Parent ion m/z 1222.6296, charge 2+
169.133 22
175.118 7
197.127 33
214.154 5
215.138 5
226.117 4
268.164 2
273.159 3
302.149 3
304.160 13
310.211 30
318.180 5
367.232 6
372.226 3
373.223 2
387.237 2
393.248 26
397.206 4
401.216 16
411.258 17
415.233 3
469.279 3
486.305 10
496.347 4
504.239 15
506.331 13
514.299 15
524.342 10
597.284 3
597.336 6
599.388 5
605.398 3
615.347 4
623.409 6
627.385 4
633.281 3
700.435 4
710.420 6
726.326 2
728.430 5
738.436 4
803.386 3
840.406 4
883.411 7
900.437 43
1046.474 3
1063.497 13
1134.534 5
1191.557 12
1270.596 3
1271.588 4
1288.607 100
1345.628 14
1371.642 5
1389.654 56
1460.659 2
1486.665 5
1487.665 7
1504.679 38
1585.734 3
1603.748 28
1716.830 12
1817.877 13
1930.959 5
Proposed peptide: FGIPVLTLVDTPGAYPGLEAEER [99%]
Theoretical neutral mass: 2443.2635 Da
Precursor mass error: -7.7 ppm
Explained intensity: 84%
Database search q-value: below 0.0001
From protein: Acetyl-coenzyme A carboxylase carboxyl transferase subunit alpha (accA, A5FNY7)
Order not fixed by the main ion series: F1-I3, G17-L18, A20-E21
Marked peaks:
175.118: y1
304.160: y2
504.239: y4
633.281: y5
803.386: y7
900.437: y8
1063.497: y9
1134.534: y10
1191.557: y11
1288.607: y12
1389.654: y13
1504.679: y14
1603.748: y15
1716.830: y16
1817.877: y17
1930.959: y18
318.180: b3
415.233: b4
514.299: b5
627.385: b6
728.430: b7
883.411: y8-NH3
1046.474: y9-NH3
1270.596: y12-H2O
1271.588: y12-NH3
1371.642: y13-H2O
1486.665: y14-H2O
1487.665: y14-NH3
1585.734: y15-H2O
710.420: b7-H2O
387.237: a4
486.305: a5
599.388: a6
700.435: a7
169.133: int(PV-CO)
197.127: int(PV)
215.138: int(LT)
226.117: int(PGA)
268.164: int(GIP)
310.211: int(IPV)
367.232: int(GIPV)
397.206: int(PGLE)
411.258: int(PVLT)
524.342: int(PVLTL)
597.284: int(PGLEAE)
623.409: int(PVLTLV)

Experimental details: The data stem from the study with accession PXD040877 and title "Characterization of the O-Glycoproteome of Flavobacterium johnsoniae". Sample species: Flavobacterium johnsoniae UW101. Sample details: strain: UW101; material: soluble fraction; extract: SDS-PAGE gel bands, trypsin digest. Proteolysis was carried out with trypsin. Measurements were performed with Orbitrap Fusion Lumos as the instrument.